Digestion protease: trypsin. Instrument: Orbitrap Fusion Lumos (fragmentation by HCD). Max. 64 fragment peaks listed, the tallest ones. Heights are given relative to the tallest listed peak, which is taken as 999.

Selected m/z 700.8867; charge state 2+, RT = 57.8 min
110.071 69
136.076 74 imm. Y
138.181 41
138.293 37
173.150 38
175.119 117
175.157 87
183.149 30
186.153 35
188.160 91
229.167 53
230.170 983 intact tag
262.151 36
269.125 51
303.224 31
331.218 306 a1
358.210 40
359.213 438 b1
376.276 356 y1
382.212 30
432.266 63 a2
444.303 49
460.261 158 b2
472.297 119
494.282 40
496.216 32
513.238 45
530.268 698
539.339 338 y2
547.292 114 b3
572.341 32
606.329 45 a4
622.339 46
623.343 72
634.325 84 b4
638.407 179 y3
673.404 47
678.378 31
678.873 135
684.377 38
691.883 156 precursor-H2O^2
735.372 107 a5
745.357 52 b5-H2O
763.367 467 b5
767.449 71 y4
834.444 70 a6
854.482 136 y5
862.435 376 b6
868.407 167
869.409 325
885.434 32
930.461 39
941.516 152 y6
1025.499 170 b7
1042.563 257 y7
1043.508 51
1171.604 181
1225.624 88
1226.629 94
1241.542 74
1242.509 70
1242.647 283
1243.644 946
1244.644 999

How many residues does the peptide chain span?
A total of 8 residues.

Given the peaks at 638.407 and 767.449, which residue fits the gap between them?
The spacing comes out at 129.042. That corresponds to glutamate (E), residue mass 129.043.

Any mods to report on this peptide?
Yes - a TMT 6/10/11-plex tag on the N-terminus and a TMT 6/10/11-plex tag on K8.

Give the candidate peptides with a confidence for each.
{"[+229.1629]-ETSSEVYK[+229.1629]": 0.99}

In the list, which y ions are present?
y1, y2, y3, y4, y5, y6 and y7.

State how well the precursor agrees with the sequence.
theoretical_mz=700.8873; error=-0.9 ppm.